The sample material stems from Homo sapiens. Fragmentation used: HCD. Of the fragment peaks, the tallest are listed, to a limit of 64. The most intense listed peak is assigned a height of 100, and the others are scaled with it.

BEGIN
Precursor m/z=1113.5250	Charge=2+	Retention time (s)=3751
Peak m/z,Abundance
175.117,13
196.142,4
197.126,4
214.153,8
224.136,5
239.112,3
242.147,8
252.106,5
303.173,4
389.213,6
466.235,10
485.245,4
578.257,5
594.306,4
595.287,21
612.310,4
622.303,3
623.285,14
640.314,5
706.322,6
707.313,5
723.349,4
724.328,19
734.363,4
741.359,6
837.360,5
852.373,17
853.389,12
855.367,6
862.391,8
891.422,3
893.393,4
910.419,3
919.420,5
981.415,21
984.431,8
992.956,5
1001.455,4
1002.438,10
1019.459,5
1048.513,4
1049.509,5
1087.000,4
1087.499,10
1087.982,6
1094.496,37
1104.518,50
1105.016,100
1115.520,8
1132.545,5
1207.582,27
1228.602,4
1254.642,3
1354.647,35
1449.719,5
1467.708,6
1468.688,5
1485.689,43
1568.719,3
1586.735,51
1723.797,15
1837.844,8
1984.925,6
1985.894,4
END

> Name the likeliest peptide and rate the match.
QLFNHTMFILEQEEYQR, probability 0.99

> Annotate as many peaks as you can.
| m/z | ion |
|---|---|
| 1105.016 | prec-NH3++ |
| 1586.735 | y12 |
| 1104.518 | prec-H2O++ |
| 1485.689 | y11 |
| 1094.496 | y8 |
| 1354.647 | y10 |
| 1207.582 | y9 |
| 981.415 | y7 |
| 852.373 | y6 |
| 1723.797 | y13 |
| 623.285 | b5-NH3 |
| 175.117 | y1 |
| 853.389 | y13-H2O++ |
| 1002.438 | b8-NH3 |
| 466.235 | y3 |
| 214.153 | a2 |
| 242.147 | b2 |
| 1837.844 | y14 |
| 1115.520 | b9-NH3 |
| 984.431 | y15-NH3++ |
| 862.391 | y13++ |
| 855.367 | b7-NH3 |
| 389.213 | b3 |
| 741.359 | b6 |
| 578.257 | y4-NH3 |
| 992.956 | y15++ |
| 252.106 | NH internal |
| 640.314 | b5 |
| 1019.459 | b8 |
| 224.136 | b2-H2O |
| 1132.545 | b9 |
| 919.420 | y14++ |
| 1001.455 | b8-H2O |
| 485.245 | b4-H2O |
| 723.349 | b6-H2O |
| 1228.602 | b10-NH3 |
| 303.173 | y2 |
| 910.419 | y14-H2O++ |
| 239.112 | HT internal |
| 622.303 | b5-H2O |
| 1568.719 | y12-H2O |

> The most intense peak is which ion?
The signal at m/z 1105.016 corresponds to prec-NH3++, namely the whole peptide after loss of ammonia.

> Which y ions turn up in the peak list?
y1, y2, y3, y6, y7, y8, y9, y10, y11, y12, y13, y14 and y15.